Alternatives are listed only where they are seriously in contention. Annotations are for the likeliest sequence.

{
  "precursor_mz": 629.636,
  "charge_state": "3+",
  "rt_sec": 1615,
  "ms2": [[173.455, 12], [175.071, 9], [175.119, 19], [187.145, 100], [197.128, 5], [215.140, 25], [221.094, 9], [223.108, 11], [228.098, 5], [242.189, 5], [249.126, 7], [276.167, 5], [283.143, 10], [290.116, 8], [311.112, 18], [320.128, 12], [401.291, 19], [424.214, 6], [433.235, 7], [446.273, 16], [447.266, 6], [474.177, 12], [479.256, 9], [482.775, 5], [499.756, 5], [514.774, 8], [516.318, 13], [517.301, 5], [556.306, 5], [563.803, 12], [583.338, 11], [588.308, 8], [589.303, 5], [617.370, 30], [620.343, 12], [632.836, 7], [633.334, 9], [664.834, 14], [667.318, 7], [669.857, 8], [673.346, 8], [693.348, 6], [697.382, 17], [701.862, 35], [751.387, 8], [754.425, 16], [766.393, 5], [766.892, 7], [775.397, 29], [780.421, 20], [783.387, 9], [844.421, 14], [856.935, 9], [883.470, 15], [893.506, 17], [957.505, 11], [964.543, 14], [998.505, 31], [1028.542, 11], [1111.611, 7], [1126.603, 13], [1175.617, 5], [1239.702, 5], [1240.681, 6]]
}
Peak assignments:
b2 175.071
y1 175.119
b3-H2O 320.128
y3 401.291
y7-H2O^2 433.235
int YFM[Dioxidation] 474.177
y8^2 499.756
y4 516.318
y9^2 563.803
y5 617.370
y10^2 620.343
y11-NH3^2 693.348
y11^2 701.862
y6 754.425
y12-H2O^2 766.393
y12-NH3^2 766.892
y12^2 775.397
y13^2 856.935
y7 883.470
y8 998.505
y9 1126.603
y10 1239.702
Proposed sequence: SSYFM[Dioxidation]LKDEHTDLLR, probability 90%
PTMs: dioxidation on M5 | Calculated mass: 1885.8880 Da | Share of listed intensity explained: 39% | Measured neutral mass: 1885.886 Da

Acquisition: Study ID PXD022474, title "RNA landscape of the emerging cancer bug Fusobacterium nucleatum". Taxonomy: Fusobacterium nucleatum subsp. nucleatum ATCC 23726. Experimental condition: strain: ATCC 23726. Cleavage enzyme: trypsin. Instrument: Orbitrap Fusion (fragmentation by HCD).